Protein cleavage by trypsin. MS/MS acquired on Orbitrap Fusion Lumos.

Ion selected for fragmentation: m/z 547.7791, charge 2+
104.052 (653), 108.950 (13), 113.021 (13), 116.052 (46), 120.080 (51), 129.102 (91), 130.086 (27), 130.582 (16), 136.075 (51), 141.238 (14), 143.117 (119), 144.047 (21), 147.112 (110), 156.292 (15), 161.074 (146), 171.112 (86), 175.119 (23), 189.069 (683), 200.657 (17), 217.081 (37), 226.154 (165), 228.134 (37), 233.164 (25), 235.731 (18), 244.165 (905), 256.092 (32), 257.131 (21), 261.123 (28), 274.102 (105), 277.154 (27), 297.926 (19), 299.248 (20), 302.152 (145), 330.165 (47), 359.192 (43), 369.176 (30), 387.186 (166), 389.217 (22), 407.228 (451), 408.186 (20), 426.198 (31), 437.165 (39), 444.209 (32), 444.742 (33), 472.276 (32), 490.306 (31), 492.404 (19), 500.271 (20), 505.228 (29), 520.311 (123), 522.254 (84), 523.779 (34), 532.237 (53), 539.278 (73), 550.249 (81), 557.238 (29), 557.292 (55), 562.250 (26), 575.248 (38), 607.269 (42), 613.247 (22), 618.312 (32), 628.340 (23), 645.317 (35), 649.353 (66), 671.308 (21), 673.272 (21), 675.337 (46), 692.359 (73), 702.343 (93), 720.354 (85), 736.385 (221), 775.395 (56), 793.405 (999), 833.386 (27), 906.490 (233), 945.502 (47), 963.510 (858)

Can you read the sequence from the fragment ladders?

Since the precursor at m/z 547.7791 has charge 2+, its neutral mass is 1093.544 Da.

y series, C-terminal end first, starting from the mass of water plus a proton (19.018):
y1 147.112: +128.094 = K
y2 244.165: +97.053 = P
y3 407.228: +163.063 = Y
y4 520.311: +113.083 = L/I
y5 649.353: +129.042 = E
y6 736.385: +87.032 = S
y7 793.405: +57.020 = G
y8 906.490: +113.085 = L/I
y9 963.510: +57.020 = G
From the final y ion to the whole peptide (MH+): 131.04 = M

With a proton (1.007) as the starting point, the b ladder from the N-terminus reads:
b2 189.069: +188.062 = a gap that could be G + M, or S + T
b3 302.152: +113.083 = L/I
b ion 575.248: +273.096 = a gap that could be C(+57.02) + L/I, or S + W

The peptide matched here is MGLGSEIYPK; its mass is calculated as 1093.548 Da. Caveat: nothing in these steps tells L from I.

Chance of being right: 0.99
Fragment matches:
104.052	imm. M
129.102	y1-H2O
130.086	y1-NH3
136.075	imm. Y
143.117	GL-CO internal
147.112	y1
161.074	a2
171.112	GL internal
189.069	b2
217.081	SE internal
226.154	y2-H2O
228.134	GLG internal
244.165	y2
256.092	GSE-H2O internal
261.123	YP internal
274.102	GSE internal
277.154	IY internal
302.152	b3
330.165	SEI internal
387.186	LGSE internal
389.217	y3-H2O
407.228	y3
444.742	y8-H2O 2+
520.311	y4
557.238	b6-H2O
575.248	b6
649.353	y5
736.385	y6
775.395	y7-H2O
793.405	y7
833.386	b8-H2O
906.490	y8
945.502	y9-H2O
963.510	y9